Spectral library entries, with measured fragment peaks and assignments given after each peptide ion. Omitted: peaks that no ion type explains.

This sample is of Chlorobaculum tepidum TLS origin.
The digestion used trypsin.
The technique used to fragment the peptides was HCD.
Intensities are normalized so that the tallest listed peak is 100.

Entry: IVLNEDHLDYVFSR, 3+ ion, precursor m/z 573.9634
185.165  100 a2
786.378  62 y6
754.362  59 y12^2
899.461  52 y7
671.351  39 y5
213.160  38 b2
697.820  34 y11^2
1036.520  28 y8
409.220  24 y3
518.765  23 y8^2
1151.545  16 y9
804.397  15 y13^2 iso1
640.800  14 y10^2
228.134  14 int(LN)
803.894  13 y13^2
631.794  12 y10-H2O^2
251.151  11 int(HL)
1280.582  11 y10
496.179  10 int(NEDH)
253.093  10 int(DH)
576.780  9 y9^2 iso1
576.278  9 y9^2
689.310  9 y11-NH3^2
745.359  9 y12-H2O^2
666.345  8 b6-H2O
508.289  8 y4
1394.629  8 y11
Certainty: 99%

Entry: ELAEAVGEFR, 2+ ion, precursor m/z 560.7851
878.435  100 y8
215.139  98 a2
807.396  81 y7
678.357  81 y6
508.251  68 y4
607.320  53 y5
201.087  49 int(AE)
322.188  35 y2
243.134  23 b2
296.161  18 b3-H2O
272.124  18 int(AEA)
425.203  14 b4-H2O
789.389  13 y7-H2O
225.123  9 b2-H2O
305.162  7 y2-NH3
314.171  7 b3
491.225  5 y4-NH3
451.230  5 y3
185.128  5 int(LA)
860.424  5 y8-H2O
187.071  5 int(GE)
Certainty: 99%

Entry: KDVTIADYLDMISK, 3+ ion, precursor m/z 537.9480
593.297  100 y5
234.145  72 y2
706.380  61 y6
743.394  59 b7
557.329  46 b5
347.229  30 y3
478.269  30 y4
360.159  27 int(LDM)
426.236  25 b4-H2O
906.457  22 b8
444.246  21 b4
984.467  19 y8
628.368  17 b6
216.134  16 a2
392.185  11 int(DYL)
Certainty: 99%